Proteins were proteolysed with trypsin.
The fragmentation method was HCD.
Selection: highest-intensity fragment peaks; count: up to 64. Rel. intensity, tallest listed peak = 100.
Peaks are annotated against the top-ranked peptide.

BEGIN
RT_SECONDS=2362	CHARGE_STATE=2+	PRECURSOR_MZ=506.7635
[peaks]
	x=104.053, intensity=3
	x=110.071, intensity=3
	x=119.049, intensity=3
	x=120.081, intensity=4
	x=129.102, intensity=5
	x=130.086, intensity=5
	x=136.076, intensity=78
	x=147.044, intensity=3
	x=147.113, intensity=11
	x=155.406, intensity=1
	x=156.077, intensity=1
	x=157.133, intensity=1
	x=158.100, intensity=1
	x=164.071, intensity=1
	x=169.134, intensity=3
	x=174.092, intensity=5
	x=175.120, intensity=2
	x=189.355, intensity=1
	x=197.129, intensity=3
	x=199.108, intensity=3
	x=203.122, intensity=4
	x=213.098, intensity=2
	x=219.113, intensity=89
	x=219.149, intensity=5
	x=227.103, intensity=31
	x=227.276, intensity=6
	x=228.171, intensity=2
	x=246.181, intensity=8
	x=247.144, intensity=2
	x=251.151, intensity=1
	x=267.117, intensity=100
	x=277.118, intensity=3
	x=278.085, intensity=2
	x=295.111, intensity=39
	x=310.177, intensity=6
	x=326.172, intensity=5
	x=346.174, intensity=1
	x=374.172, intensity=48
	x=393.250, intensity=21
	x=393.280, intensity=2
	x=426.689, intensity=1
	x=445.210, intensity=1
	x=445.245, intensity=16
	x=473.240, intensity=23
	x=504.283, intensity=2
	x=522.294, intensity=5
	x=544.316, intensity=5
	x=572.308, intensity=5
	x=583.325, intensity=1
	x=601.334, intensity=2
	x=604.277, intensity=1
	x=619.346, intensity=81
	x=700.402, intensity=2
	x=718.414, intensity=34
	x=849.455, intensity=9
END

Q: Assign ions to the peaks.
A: 147.11: y1 +K, 246.18: y2 +V, 393.25: y3 +F, 522.29: y4 +E, 619.35: y5 +P, 310.18: y5²⁺, 718.41: y6 +V, 849.46: y7 +M, 295.11: b2 +YM, 129.10: y1-H2O, 130.09: y1-NH3, 228.17: y2-H2O, 504.28: y4-H2O, 601.33: y5-H2O, 700.40: y6-H2O, 267.12: a2, 169.13: int VP-CO, 197.13: int VP, 199.11: int PE-CO, 219.15: int FV-CO, 227.10: int PE, 247.14: int FV, 277.12: int EF, 326.17: int VPE, 374.17: int PEF, 473.24: int VPEF, 104.05: immonium M, 120.08: immonium F, 136.08: immonium Y

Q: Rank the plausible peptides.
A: YMVPEFVK (secure, 99%)

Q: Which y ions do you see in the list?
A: y1, y2, y3, y4, y5, y6 and y7.

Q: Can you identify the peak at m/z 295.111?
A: At m/z 295.111 the ion is b2, which denotes the first 2 residues (YM), charge 1+.

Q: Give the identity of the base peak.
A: m/z 267.117 represents a2, namely the first 2 residues (YM), charge 1+, minus CO.

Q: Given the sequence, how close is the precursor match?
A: The m/z should be 506.7622 in theory, so the error is +2.5 ppm.